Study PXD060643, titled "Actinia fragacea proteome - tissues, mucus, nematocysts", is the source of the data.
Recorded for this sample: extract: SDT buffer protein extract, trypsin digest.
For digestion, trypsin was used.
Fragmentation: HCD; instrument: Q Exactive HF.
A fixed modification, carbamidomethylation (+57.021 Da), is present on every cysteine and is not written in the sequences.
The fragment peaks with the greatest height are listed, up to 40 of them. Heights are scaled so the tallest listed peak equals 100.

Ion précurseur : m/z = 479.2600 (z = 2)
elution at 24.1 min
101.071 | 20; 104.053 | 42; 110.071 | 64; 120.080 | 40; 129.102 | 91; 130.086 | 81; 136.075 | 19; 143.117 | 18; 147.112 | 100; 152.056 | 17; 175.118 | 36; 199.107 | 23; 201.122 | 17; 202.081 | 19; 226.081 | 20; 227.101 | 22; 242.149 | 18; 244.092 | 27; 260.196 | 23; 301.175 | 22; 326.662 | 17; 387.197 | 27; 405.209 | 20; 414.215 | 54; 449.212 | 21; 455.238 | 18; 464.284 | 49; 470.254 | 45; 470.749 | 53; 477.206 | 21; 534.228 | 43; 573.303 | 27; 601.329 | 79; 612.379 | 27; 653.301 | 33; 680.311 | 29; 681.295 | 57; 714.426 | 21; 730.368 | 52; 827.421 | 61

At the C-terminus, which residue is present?
Lysine (K)

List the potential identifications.
QDLHGFIK
Confidence in the match: 99%

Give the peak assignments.
a1 = 101.071; imm(H) = 110.071; imm(F) = 120.080; y1-18 = 129.102; y1-17 = 130.086; y1 = 147.112; b2-18 = 226.081; b2 = 244.092; y2 = 260.196; y5^2 = 301.175; int. LHGF = 455.238; y4 = 464.284; p-18^2 = 470.254; p-17^2 = 470.749; b4-17 = 477.206; b5-17 = 534.228; b6-18 = 680.311; b6-17 = 681.295; y6 = 714.426

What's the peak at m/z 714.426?
The peak at m/z 714.426 comes from y6, that is, the last 6 residues (LHGFIK), charge 1+.